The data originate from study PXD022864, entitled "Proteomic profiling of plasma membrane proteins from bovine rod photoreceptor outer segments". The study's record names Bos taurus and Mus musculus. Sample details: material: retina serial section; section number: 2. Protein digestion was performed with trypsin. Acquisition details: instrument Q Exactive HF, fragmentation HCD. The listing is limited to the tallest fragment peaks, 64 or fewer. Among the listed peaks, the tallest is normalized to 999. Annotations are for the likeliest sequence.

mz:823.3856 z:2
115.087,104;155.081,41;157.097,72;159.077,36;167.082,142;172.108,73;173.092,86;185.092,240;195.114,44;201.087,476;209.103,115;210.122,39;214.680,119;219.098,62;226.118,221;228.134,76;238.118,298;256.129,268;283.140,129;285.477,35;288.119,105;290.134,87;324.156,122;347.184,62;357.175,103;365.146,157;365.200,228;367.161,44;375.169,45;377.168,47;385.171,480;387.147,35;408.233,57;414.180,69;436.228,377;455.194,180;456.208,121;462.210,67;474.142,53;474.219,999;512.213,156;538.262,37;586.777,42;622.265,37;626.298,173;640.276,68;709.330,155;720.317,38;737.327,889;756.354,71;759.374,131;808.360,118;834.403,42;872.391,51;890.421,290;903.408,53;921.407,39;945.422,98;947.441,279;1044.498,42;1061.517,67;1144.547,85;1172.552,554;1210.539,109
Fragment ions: [(155.081, "internal-GP"), (157.097, "internal-PS-CO"), (159.077, "internal-SA"), (167.082, "internal-PS-H2O"), (185.092, "internal-PS"), (195.114, "internal-PP"), (201.087, "y2-H2O"), (209.103, "internal-HA"), (210.122, "b2-H2O"), (219.098, "y2"), (226.118, "internal-PQ"), (228.134, "b2"), (238.118, "internal-PSA-H2O"), (256.129, "internal-PSA"), (283.140, "internal-GPQ"), (288.119, "internal-SAE"), (290.134, "y3"), (324.156, "internal-PPE"), (347.184, "b3-H2O"), (377.168, "y4"), (385.171, "internal-PSAE"), (408.233, "a4"), (414.180, "internal-MGPQ"), (436.228, "b4"), (455.194, "internal-PPEM"), (456.208, "y5-H2O"), (474.219, "y5"), (586.777, "b11++"), (626.298, "b12-H2O++"), (640.276, "internal-PEMGPQ"), (756.354, "y8"), (759.374, "b7"), (890.421, "b8"), (947.441, "b9"), (1044.498, "b10"), (1172.552, "b11"), (1210.539, "y12")]
Best match: VQHAPPEMGPQPSAEA (prob. 0.99)
Mods: none | Formula: C70H108N20O24S | Calculated monoisotopic mass: 1644.7566 Da | Precursor mass error: +0.0 ppm | Share of listed intensity explained: 69% | Source protein: S-arrestin (Sag, P20443) | Residues: 178-193 | Organism: Mus musculus | Precursor neutral mass: 1644.757 Da | Cleavage: one end was not made by the enzyme | Stretches of unproven order: V1-Q2, H3-A4, P5-E7, E15-A16